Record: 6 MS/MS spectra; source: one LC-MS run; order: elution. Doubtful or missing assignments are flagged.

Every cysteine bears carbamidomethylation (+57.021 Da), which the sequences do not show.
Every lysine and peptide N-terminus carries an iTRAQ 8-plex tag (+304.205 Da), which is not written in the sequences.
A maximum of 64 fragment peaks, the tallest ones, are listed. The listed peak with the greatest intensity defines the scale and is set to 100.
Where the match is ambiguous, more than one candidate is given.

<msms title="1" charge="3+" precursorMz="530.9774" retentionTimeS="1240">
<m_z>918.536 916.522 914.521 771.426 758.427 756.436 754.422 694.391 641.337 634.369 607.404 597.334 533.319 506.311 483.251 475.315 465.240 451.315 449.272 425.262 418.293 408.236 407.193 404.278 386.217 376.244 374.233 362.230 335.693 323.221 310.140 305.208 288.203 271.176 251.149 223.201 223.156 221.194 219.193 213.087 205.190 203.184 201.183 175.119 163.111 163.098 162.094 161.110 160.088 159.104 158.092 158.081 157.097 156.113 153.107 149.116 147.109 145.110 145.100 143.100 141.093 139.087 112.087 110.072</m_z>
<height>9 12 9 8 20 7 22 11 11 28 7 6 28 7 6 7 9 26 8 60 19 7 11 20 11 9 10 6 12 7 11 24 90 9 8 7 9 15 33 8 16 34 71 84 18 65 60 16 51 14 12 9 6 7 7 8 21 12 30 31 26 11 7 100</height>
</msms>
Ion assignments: 112.087 (R-NH3 immonium), 158.092 (y1-NH3), 175.119 (y1), 271.176 (y2-NH3), 288.203 (y2), 449.272 (b2++), 465.240 (b1), 483.251 (y4-NH3), 597.334 (y5), 694.391 (y6)
Possible peptides:
#1 CKPPPDIR, probability 75%
Measured neutral mass: 1589.910 Da

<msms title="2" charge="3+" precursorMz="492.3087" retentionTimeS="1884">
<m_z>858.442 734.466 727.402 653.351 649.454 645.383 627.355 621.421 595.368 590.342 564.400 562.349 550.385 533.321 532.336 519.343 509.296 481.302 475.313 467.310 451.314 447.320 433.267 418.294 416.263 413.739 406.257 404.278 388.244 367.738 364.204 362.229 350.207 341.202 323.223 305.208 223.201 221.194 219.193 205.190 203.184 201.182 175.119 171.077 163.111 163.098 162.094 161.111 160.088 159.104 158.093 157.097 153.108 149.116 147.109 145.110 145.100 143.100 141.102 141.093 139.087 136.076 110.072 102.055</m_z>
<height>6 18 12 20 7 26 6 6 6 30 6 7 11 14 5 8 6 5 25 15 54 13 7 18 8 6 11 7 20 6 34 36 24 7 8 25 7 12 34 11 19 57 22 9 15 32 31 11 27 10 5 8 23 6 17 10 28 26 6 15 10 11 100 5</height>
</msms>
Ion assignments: 110.072 (H immonium), 364.204 (b4++), 413.739 (b5++), 418.294 (b1), 451.314 (y1), 533.321 (b2), 550.385 (y2), 562.349 (a3), 590.342 (b3), 649.454 (y3), 727.402 (b4)
Possible peptides:
#1 LN[+0.9840]GHVVVK, probability 98%
Modified residues: deamidation on N2
Calculated monoisotopic mass: 1473.9129 Da
Measured neutral mass: 1473.904 Da

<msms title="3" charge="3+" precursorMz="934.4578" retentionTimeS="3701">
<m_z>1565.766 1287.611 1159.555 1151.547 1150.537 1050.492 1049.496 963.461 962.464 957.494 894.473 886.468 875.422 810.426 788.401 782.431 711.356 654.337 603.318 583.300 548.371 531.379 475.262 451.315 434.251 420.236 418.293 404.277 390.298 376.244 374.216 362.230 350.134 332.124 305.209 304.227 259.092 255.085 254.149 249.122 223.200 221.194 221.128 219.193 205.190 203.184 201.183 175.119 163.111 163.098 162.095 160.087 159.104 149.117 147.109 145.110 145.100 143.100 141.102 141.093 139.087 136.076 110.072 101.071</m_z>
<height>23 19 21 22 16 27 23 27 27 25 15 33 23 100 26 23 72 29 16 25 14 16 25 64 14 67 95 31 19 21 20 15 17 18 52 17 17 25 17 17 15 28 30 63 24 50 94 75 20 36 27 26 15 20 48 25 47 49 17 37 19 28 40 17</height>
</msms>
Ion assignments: 101.071 (Q immonium), 136.076 (Y immonium), 175.119 (y1), 305.209 (whole tag), 332.124 (int(FSD-H2O)), 350.134 (int(FSD)), 374.216 (y3), 420.236 (b1), 475.262 (y4), 583.300 (b2), 603.318 (y5), 654.337 (b3), 711.356 (b4), 782.431 (a5), 788.401 (y7), 810.426 (b5), 875.422 (y8), 957.494 (b6), 962.464 (y9), 963.461 (y9 M+1), 1049.496 (y10), 1050.492 (y10 M+1), 1150.537 (y11), 1151.547 (y11 M+1), 1159.555 (b8), 1287.611 (b10)
Possible peptides:
#1 DYAGVFSDAGLTFTSSSGQQTAQR picked at isotope +3, probability 99%
Modified residues: only the fixed ones
Calculated monoisotopic mass: 2797.3462 Da
Measured neutral mass: 2800.352 Da (M+3 peak)

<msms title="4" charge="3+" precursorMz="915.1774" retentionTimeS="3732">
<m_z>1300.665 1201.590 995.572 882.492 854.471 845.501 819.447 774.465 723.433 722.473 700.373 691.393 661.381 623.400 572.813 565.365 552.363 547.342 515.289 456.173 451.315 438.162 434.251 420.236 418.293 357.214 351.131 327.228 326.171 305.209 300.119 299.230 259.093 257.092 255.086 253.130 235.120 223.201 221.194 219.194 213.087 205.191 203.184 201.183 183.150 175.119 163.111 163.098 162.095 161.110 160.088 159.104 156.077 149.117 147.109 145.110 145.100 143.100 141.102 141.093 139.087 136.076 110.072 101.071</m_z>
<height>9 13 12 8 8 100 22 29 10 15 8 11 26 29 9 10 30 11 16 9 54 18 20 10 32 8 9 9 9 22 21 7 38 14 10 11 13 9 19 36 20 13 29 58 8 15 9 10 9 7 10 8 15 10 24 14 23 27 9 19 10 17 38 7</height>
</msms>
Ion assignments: 300.119 (int(PDS)), 305.209 (whole tag), 357.214 (int(VSGL)), 434.251 (b1), 451.315 (y1), 547.342 (b2), 552.363 (y2), 623.400 (y3), 661.381 (b3), 722.473 (y4), 774.465 (b4), 845.501 (b5), 1300.665 (b10-H2O)
Possible peptides:
#1 EINLAPDSSSVVVSGLM[+15.9949]VATK picked at isotope +2, probability 90%
Modified residues: oxidation on M17
Calculated monoisotopic mass: 2740.5142 Da
Measured neutral mass: 2742.510 Da (M+2 peak)

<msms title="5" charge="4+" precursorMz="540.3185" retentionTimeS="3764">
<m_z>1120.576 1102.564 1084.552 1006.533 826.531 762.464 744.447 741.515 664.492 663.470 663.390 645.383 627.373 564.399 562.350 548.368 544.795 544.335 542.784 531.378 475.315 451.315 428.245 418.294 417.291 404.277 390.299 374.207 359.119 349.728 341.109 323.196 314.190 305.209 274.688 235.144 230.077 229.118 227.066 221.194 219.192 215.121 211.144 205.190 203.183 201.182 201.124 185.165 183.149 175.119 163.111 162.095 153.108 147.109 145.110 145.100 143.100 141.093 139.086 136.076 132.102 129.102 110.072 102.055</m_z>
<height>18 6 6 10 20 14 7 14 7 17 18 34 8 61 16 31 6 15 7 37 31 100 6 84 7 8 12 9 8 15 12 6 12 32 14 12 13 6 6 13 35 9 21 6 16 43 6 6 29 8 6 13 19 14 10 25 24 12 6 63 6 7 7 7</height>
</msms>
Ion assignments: 102.055 (E immonium), 136.076 (Y immonium), 183.149 (int(PL-CO)), 201.124 (int(TV)), 211.144 (int(PL)), 229.118 (int(VE)), 230.077 (int(DN)), 305.209 (whole tag), 341.109 (int(EDN-H2O)), 359.119 (int(EDN)), 374.207 (int(PLY)), 390.299 (a1), 418.294 (b1), 451.315 (y1), 475.315 (b2), 544.335 (b3-H2O), 562.350 (b3), 564.399 (y2), 645.383 (b4-H2O), 663.390 (b4), 663.470 (y3), 744.447 (b5-H2O), 762.464 (b5), 826.531 (y4), 1006.533 (b7), 1102.564 (b8-H2O), 1120.576 (b8)
Possible peptides:
#1 IGSTVEDNPLYVLK picked at isotope +2, probability 99%
Modified residues: only the fixed ones
Calculated monoisotopic mass: 2155.2350 Da
Measured neutral mass: 2157.245 Da (M+2 peak)

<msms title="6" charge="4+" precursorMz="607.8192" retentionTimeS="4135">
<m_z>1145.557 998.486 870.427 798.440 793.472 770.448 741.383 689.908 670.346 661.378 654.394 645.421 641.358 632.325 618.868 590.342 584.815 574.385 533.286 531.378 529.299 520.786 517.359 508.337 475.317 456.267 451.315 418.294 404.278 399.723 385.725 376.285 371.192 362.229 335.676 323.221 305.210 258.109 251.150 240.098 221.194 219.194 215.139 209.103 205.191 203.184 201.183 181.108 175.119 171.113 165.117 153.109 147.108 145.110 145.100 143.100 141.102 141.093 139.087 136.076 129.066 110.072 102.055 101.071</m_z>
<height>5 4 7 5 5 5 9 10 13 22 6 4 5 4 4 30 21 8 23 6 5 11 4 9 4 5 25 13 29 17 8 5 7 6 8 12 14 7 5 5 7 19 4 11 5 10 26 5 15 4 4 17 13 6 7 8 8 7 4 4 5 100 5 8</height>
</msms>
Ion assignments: 101.071 (Q immonium), 102.055 (E immonium), 110.072 (H immonium), 171.113 (int(VA)), 175.119 (y1), 181.108 (int(AH-CO)), 209.103 (int(AH)), 240.098 (int(EQ-H2O)), 251.150 (int(HL)), 258.109 (int(EQ)), 305.210 (whole tag), 335.676 (y6++), 362.229 (b1), 371.192 (y7++), 399.723 (b5++), 456.267 (b6++), 475.317 (b2), 520.786 (b7++), 533.286 (y5), 584.815 (b8++), 590.342 (b3), 641.358 (b9++), 661.378 (b4), 670.346 (y6), 741.383 (y7), 770.448 (a5), 798.440 (b5), 870.427 (y8), 998.486 (y9), 1145.557 (y10)
Possible peptides:
#1 GLDAHLEQIFQEAHGMVAR picked at isotope +2, probability 99%
Modified residues: only the fixed ones
Calculated monoisotopic mass: 2425.2479 Da
Measured neutral mass: 2427.248 Da (M+2 peak)

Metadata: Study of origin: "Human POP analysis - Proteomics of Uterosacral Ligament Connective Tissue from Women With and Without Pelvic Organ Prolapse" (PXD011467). The sample is from Homo sapiens. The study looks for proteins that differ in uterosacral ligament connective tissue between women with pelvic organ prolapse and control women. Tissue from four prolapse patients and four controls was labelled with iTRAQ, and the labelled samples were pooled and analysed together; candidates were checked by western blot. Tissue ground in liquid nitrogen, extracted in SDS/DTT/Tris buffer at 95 °C with sonication, tryptic digestion, iTRAQ labelling, LC-MS/MS on a Q Exactive. Conditions of this sample: material: uterosacral ligament connective tissue. Enzymatic digestion was performed using trypsin. The measurements were made on Q Exactive.